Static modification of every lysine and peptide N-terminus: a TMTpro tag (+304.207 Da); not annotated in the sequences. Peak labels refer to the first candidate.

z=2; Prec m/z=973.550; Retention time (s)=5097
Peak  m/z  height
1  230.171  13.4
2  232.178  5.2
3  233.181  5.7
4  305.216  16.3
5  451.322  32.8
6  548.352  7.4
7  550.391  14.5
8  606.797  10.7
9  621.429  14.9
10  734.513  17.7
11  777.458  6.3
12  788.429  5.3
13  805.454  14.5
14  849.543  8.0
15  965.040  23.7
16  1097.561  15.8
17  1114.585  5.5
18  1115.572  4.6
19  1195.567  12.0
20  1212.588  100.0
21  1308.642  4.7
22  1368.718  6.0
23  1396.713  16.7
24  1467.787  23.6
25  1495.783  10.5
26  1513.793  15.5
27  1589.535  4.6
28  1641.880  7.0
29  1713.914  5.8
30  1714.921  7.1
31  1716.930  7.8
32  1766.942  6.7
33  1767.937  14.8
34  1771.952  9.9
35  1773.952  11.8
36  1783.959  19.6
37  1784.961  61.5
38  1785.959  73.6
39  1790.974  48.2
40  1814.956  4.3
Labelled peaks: 305.216 whole tag, 451.322 y1, 548.352 b2, 550.391 y2, 606.797 b7^2+, 621.429 y3, 734.513 y4, 777.458 a4, 788.429 b4-NH3, 805.454 b4, 849.543 y5, 965.040 precursor-NH3^2+, 1097.561 b6, 1195.567 b7-NH3, 1212.588 b7, 1308.642 b8-NH3, 1368.718 a9, 1396.713 b9, 1467.787 a10, 1495.783 b10
Hits:
1. SRQEYEDIAVK: 0.99
Theoretical neutral mass: 1945.0766 Da
Backbone bonds with an ion: 7 of 10
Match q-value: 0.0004
Protein match: UDP-N-acetylglucosamine--peptide N-acetylglucosaminyltransferase 110 kDa subunit (Ogt, Q8CGY8)
Residues: 972-982
Protein's organism: Mus musculus
Measured neutral mass: 1945.085 Da
Order not shown by the fragments: S1-R2, Q3-E4, Y5-E6

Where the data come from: The specimen is from Mus musculus. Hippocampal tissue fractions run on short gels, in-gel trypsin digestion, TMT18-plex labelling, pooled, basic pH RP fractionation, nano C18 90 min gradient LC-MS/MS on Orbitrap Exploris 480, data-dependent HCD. Sample details: run type: fraction series; material: hippocampus; fraction: 34. Enzyme: trypsin. Mass spectrometer Orbitrap Exploris 480, fragmentation HCD.